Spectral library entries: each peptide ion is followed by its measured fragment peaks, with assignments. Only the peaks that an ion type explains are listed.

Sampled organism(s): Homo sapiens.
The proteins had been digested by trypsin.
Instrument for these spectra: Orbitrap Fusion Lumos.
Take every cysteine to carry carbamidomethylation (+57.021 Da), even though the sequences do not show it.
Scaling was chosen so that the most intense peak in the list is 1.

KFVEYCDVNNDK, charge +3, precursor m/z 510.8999
1. 942.398 (0.36) b7
2. 864.360 (0.20) y7
3. 704.323 (0.88) y6
4. 667.347 (0.39) b5
5. 649.337 (0.14) b5-H2O
6. 639.356 (0.11) a5
7. 589.297 (0.41) y5
8. 505.232 (0.49) precursor-NH3+++
9. 504.897 (0.16) precursor-H2O+++
10. 504.282 (0.44) b4
11. 490.227 (0.68) y4
12. 473.206 (0.18) y4-NH3
13. 376.185 (0.24) y3
14. 375.240 (0.19) b3
15. 359.158 (0.11) y3-NH3
16. 357.228 (0.10) b3-H2O
17. 344.120 (0.10) internal NND
18. 147.113 (0.42) y1
19. 136.076 (0.98) imm Y
20. 133.044 (0.50) imm C(cam)
21. 130.087 (0.26) y1-NH3
22. 129.103 (1.00) y1-H2O
23. 120.080 (0.21) imm F
24. 102.055 (0.17) imm E
Confidence: confident